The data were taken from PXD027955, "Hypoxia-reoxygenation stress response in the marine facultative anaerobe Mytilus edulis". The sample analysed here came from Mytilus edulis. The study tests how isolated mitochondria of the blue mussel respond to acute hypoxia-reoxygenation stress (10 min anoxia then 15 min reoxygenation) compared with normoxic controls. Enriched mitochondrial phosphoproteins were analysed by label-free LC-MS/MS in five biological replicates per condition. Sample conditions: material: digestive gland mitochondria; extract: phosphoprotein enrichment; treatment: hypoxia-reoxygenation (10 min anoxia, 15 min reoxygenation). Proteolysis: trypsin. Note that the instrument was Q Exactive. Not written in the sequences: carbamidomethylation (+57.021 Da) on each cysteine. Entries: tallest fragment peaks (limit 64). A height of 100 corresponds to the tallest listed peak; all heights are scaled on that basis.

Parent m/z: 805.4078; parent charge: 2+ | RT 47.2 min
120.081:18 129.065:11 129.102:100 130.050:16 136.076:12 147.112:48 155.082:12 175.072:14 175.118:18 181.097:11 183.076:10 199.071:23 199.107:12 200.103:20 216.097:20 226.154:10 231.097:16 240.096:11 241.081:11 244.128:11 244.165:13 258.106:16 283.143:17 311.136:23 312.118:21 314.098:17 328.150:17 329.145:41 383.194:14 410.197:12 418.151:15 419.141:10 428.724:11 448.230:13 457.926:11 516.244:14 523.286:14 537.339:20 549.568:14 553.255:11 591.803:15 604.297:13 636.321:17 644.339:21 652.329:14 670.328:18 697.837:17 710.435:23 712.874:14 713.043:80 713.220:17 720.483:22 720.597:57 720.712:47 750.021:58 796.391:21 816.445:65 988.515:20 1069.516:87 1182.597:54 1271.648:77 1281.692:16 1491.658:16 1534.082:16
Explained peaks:
y1-H2O 129.102
Y immonium 136.076
y1 147.112
b2-NH3 183.076
b2 200.103
b3-H2O 311.136
b3-NH3 312.118
b3 329.145
b5-H2O 523.286
y4 537.339
y10^2+ 591.803
y9 1069.516
y10 1182.597
Candidate: QAEVLSDSQDKYVK 0.90
Modifications: none; Calculated monoisotopic mass: 1608.7995 Da; Explained intensity: 30%; Bond coverage: 6 of 13; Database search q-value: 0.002; Taxon: Mytilus edulis; Measured neutral mass: 1608.801 Da